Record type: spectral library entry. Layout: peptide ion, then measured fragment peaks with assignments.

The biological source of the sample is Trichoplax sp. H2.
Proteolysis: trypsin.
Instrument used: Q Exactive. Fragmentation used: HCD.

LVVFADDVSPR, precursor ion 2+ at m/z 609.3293
```text
84.045 Th / 5
84.081 Th / 18
86.097 Th / 100 Imm-L/I
86.128 Th / 3
96.758 Th / 15
99.781 Th / 3
102.055 Th / 4
120.081 Th / 7 Imm-F
120.271 Th / 4
129.102 Th / 16
144.065 Th / 4
145.097 Th / 4
147.112 Th / 13
148.060 Th / 6
157.133 Th / 18
171.149 Th / 5
173.129 Th / 7
175.119 Th / 5 y1
185.165 Th / 41 a2
187.144 Th / 22
189.087 Th / 15
201.123 Th / 13
204.135 Th / 4
213.159 Th / 51 b2
215.138 Th / 5
216.666 Th / 4
219.149 Th / 17 int. VF-CO
238.119 Th / 4
247.143 Th / 6 int. VF
272.171 Th / 4 y2
304.161 Th / 6
312.226 Th / 8 b3
355.069 Th / 14
458.270 Th / 4 y4
487.261 Th / 7
516.264 Th / 6
594.919 Th / 4
636.883 Th / 4
688.335 Th / 4 y6
759.358 Th / 22 y7
791.411 Th / 4
847.380 Th / 4
906.423 Th / 24 y8
995.540 Th / 4
1005.491 Th / 17 y9
1033.000 Th / 4
1054.712 Th / 4
1150.086 Th / 4
```
Assignment confidence: almost certain, 99%

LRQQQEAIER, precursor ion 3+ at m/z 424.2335
```text
96.759 Th / 31
101.072 Th / 53 Imm-Q
102.056 Th / 44 Imm-E
110.072 Th / 54
116.070 Th / 15
129.066 Th / 14
129.102 Th / 68
130.086 Th / 12
136.075 Th / 7
147.113 Th / 40
156.011 Th / 6
157.109 Th / 9 y1-H2O
157.133 Th / 8
165.088 Th / 6
175.119 Th / 96 y1
184.632 Th / 5
186.819 Th / 6
208.143 Th / 33
240.097 Th / 10 int. QE-H2O
241.081 Th / 10
249.660 Th / 12
253.165 Th / 44 b2-NH3
257.121 Th / 7
258.106 Th / 7 int. QE
263.659 Th / 40 b4 2+
269.124 Th / 7
270.191 Th / 36 b2
272.172 Th / 14
287.134 Th / 9 y2-NH3
304.161 Th / 55 y2
361.186 Th / 11
398.251 Th / 10 b3
408.758 Th / 8
415.276 Th / 12
417.245 Th / 54 y3
441.066 Th / 8
475.263 Th / 13 b8-H2O 2+
488.282 Th / 100 y4
492.747 Th / 8
526.311 Th / 35 b4
531.327 Th / 8
543.336 Th / 8
553.271 Th / 13
560.360 Th / 7
579.639 Th / 8
606.822 Th / 8
617.324 Th / 38 y5
728.344 Th / 8
729.352 Th / 9
1190.337 Th / 7
```
Assignment confidence: almost certain, 99%

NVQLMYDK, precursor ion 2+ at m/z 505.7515
```text
70.029 Th / 5
70.066 Th / 23
72.081 Th / 55 Imm-V
73.047 Th / 39
74.061 Th / 7
84.045 Th / 22 Imm-Q-NH3
84.081 Th / 27 Imm-K-NH3
86.097 Th / 85 Imm-L/I
87.056 Th / 6 a1
88.040 Th / 72 Imm-D
91.058 Th / 6
96.758 Th / 12
101.071 Th / 21 Imm-Q
102.055 Th / 14
104.053 Th / 15 Imm-M
110.072 Th / 13
117.066 Th / 5
120.081 Th / 16
127.087 Th / 5
129.102 Th / 42 y1-H2O
130.050 Th / 11
130.086 Th / 14 y1-NH3
136.076 Th / 41 Imm-Y
141.102 Th / 16
143.118 Th / 19
147.113 Th / 28 y1
149.045 Th / 19
167.055 Th / 5
169.097 Th / 23
173.128 Th / 20
175.119 Th / 17
185.055 Th / 4
186.124 Th / 100 a2
197.128 Th / 4
199.181 Th / 6
201.123 Th / 7
204.134 Th / 17
214.119 Th / 11 b2
226.119 Th / 5
227.066 Th / 16
227.174 Th / 5
230.081 Th / 4
242.149 Th / 6
261.157 Th / 6
262.138 Th / 21 y2
288.200 Th / 5
299.062 Th / 6
301.059 Th / 12
307.141 Th / 6
314.100 Th / 19
332.192 Th / 20
342.176 Th / 5 b3
385.135 Th / 12
390.188 Th / 6 y6-H2O 2+
400.984 Th / 50
418.994 Th / 34
425.202 Th / 17 y3
556.243 Th / 12 y4
581.311 Th / 12
608.300 Th / 24
669.324 Th / 13 y5
679.341 Th / 5
780.358 Th / 16 y6-NH3
797.386 Th / 15 y6
```
Assignment confidence: almost certain, 99%

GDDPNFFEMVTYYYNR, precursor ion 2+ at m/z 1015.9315
```text
143.117 Th / 8
167.081 Th / 10
172.070 Th / 5
173.055 Th / 6 b2
175.118 Th / 30 y1
185.054 Th / 6
201.123 Th / 36 int. VT
212.102 Th / 83 int. PN
213.087 Th / 6 int. DP
228.134 Th / 8
229.118 Th / 34
230.119 Th / 7
243.648 Th / 5
246.154 Th / 61
255.005 Th / 6
262.117 Th / 7 int. NF
288.081 Th / 8 b3
289.160 Th / 9 y2
300.153 Th / 56
327.129 Th / 13 int. YY
359.170 Th / 40 int. PNF
361.180 Th / 6
371.225 Th / 6
452.223 Th / 41 y3
461.219 Th / 7
474.202 Th / 6
482.147 Th / 20 b5-NH3
601.220 Th / 9
615.281 Th / 39 y4
618.256 Th / 10
629.216 Th / 8 b6-NH3
630.822 Th / 6
635.283 Th / 7 int. PNFFE
646.246 Th / 33 b6
766.325 Th / 6
778.345 Th / 33 y5
779.334 Th / 6
793.326 Th / 8
879.395 Th / 88 y6
978.465 Th / 52 y7
998.475 Th / 7
1046.571 Th / 7
1066.507 Th / 8
1109.506 Th / 72 y8
1221.508 Th / 6 y9-NH3
1238.543 Th / 90 y9
1259.161 Th / 11
1285.043 Th / 6
1385.618 Th / 100 y10
1386.601 Th / 49
1532.674 Th / 25 y11
1647.726 Th / 7
1972.825 Th / 7
```
Assignment confidence: almost certain, 99%

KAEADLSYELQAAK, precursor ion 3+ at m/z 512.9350
```text
72.081 Th / 20
74.061 Th / 4 y1 2+
84.045 Th / 8 Imm-E-H2O
84.081 Th / 23 Imm-K-NH3
86.097 Th / 100 Imm-L/I
86.102 Th / 4
87.056 Th / 3
88.039 Th / 2 Imm-D
96.754 Th / 3
101.071 Th / 2 Imm-Q
102.055 Th / 10 Imm-E
104.053 Th / 2
110.071 Th / 7
120.081 Th / 25
129.102 Th / 25 y1-H2O
130.086 Th / 11 y1-NH3
136.076 Th / 88 Imm-Y
142.123 Th / 13
147.112 Th / 11 y1
152.107 Th / 4
157.060 Th / 6
169.133 Th / 3
171.076 Th / 2
173.092 Th / 2
173.127 Th / 2
175.071 Th / 2
175.119 Th / 14
183.112 Th / 3 b2-NH3
185.164 Th / 9
186.087 Th / 6
187.144 Th / 31
197.128 Th / 11
199.109 Th / 2
200.140 Th / 2 b2
201.124 Th / 5 y2-NH3
203.066 Th / 2
213.159 Th / 2
215.139 Th / 17
216.097 Th / 2
218.150 Th / 2 y2
223.107 Th / 7
236.918 Th / 2
237.123 Th / 9
242.149 Th / 2
246.155 Th / 3
261.971 Th / 7
265.118 Th / 7
283.144 Th / 11
289.188 Th / 2 y3
311.138 Th / 3
329.189 Th / 2
360.191 Th / 7
386.213 Th / 15
417.242 Th / 2 y4
500.258 Th / 26
515.243 Th / 4 b5
530.328 Th / 7 y5
628.326 Th / 4 b6
647.326 Th / 31
659.372 Th / 4 y6
713.302 Th / 2
810.389 Th / 25
822.433 Th / 2 y7
911.427 Th / 4
```
Assignment confidence: almost certain, 99%